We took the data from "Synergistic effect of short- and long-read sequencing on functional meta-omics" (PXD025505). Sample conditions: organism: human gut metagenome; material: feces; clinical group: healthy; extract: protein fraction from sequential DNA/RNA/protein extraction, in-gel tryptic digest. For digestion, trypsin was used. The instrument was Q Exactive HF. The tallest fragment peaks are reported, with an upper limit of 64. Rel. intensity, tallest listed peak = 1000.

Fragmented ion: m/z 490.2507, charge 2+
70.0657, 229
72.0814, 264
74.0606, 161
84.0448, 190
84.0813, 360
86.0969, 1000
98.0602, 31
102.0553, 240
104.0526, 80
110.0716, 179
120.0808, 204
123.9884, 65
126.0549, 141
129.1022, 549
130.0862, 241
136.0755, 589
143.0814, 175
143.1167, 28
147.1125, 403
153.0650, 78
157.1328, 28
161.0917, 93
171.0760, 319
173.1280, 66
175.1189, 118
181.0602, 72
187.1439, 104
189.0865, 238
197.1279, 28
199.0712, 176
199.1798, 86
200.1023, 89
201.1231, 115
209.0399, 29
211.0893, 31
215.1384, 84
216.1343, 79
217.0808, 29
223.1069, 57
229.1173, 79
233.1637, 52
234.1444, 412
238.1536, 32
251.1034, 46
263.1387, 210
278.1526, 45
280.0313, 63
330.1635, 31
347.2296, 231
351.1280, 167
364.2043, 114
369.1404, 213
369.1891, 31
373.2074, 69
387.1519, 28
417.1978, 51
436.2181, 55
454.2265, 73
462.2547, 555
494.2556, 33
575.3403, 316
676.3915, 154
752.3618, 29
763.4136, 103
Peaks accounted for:
147.1125 y1
234.1444 y2
347.2296 y3
462.2547 y4
575.3403 y5
676.3915 y6
763.4136 y7
217.0808 b2
129.1022 y1-H2O
130.0862 y1-NH3
216.1343 y2-H2O
373.2074 y7-H2O 2+
199.0712 b2-H2O
387.1519 b4-H2O
102.0553 a1
189.0865 a2
173.1280 int(LS-CO)
187.1439 int(TI-CO)
197.1279 int(TI-H2O)
201.1231 int(LS)
215.1384 int(TI)
229.1173 int(ID)
330.1635 int(TID)
417.1978 int(STID)
74.0606 T immonium
84.0448 E-H2O immonium
84.0813 K-NH3 immonium
86.0969 L/I immonium
Candidates, best first:
- ESSTIDLSK	very high
Mods: none; Molecular formula: C40H70N10O18; Error: -0.1 ppm; Matched intensity: 60%; Order not shown by the fragments: E1-S2